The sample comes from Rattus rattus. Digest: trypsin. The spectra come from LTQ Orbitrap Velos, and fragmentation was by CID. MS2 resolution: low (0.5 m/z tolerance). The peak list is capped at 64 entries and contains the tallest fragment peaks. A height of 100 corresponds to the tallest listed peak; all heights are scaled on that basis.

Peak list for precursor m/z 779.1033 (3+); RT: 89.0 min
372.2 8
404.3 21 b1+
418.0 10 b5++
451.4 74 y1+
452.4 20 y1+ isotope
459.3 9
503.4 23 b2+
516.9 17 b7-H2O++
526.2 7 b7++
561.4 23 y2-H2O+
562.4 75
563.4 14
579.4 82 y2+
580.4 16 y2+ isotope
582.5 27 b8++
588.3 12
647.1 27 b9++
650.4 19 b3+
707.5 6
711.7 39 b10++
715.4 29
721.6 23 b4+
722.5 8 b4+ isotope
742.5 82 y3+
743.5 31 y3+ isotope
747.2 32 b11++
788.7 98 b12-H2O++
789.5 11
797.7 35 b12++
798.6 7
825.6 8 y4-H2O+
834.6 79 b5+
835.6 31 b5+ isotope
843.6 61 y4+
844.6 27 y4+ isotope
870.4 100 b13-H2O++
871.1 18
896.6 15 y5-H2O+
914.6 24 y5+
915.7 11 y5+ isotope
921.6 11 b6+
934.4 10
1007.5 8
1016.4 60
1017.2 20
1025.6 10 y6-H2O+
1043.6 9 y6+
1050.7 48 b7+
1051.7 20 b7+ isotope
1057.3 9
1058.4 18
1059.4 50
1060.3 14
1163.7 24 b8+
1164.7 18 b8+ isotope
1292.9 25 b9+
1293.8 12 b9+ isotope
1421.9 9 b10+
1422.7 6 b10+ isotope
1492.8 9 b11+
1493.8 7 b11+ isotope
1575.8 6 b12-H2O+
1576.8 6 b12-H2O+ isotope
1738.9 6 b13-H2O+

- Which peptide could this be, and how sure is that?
  (itraq8)-VVFAISELEEATYQK(itraq8)
Confidence: secure
Competing matches: none in contention

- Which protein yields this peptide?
  Ganglioside-induced differentiation-associated-protein 2 (Gdap2, Q66H63, Rattus norvegicus), residues 203 to 217.

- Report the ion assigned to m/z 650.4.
  The ion b3+ gives the peak at m/z 650.4; it corresponds to the first 3 residues (VVF), charge 1+.